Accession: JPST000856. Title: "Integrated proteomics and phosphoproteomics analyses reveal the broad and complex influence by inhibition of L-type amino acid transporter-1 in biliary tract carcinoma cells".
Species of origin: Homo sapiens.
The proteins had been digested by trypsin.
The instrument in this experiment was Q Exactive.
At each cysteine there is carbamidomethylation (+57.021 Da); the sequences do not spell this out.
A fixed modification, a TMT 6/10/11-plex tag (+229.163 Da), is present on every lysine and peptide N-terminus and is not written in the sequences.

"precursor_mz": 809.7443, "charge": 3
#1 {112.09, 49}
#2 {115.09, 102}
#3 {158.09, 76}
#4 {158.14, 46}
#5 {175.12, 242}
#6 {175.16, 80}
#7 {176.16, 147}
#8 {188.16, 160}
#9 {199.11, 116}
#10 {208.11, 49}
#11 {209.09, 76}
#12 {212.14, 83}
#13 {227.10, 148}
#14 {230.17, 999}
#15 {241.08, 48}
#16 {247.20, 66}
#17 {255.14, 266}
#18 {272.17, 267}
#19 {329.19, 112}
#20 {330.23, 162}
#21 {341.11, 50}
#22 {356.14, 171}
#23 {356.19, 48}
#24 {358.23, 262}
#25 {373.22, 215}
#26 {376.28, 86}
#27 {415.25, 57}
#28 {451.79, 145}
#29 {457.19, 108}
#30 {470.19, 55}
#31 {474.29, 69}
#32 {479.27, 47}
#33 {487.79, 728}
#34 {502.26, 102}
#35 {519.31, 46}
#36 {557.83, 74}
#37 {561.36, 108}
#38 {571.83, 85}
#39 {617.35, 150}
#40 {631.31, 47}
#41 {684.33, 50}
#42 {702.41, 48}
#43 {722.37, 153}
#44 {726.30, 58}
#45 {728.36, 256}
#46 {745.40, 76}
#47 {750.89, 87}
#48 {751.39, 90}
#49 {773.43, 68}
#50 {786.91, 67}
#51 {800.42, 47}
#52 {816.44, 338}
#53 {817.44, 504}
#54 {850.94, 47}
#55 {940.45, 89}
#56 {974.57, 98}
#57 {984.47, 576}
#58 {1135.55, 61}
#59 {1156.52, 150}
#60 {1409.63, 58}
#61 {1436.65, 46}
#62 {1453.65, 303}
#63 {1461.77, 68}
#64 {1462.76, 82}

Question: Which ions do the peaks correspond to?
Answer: {"175.12": "y1", "272.17": "y2", "373.22": "y3", "502.26": "y4", "631.31": "y5", "728.36": "y6", "984.47": "y9", "1156.52": "y11", "1453.65": "y14", "358.23": "b1", "415.25": "b2", "974.57": "b5", "487.79": "b5++", "571.83": "b7++", "722.37": "b10++", "750.89": "b11++", "158.09": "y1-NH3", "255.14": "y2-NH3", "356.19": "y3-NH3", "479.27": "b5-NH3++", "330.23": "a1", "474.29": "a3", "199.11": "internal-TP", "209.09": "internal-PE-H2O", "227.10": "internal-PE", "356.14": "internal-PEE", "457.19": "internal-PEET", "470.19": "internal-PAEGD", "617.35": "internal-GSKD", "112.09": "immonium R-NH3", "230.17": "whole tag", "751.39": "b11++ iso1"}

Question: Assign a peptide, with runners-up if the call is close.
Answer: QGSKDPAEGDGAQPEETPR
Chance of being right: 0.99
Other candidates: -

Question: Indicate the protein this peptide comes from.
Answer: Neutral alpha-glucosidase AB (GANAB, Q14697), residues 188 to 206.

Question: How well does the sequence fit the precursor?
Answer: Referenced to the computed m/z of 809.7433, the error is +1.3 ppm.

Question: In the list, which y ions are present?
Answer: y1, y2, y3, y4, y5, y6, y9, y11 and y14.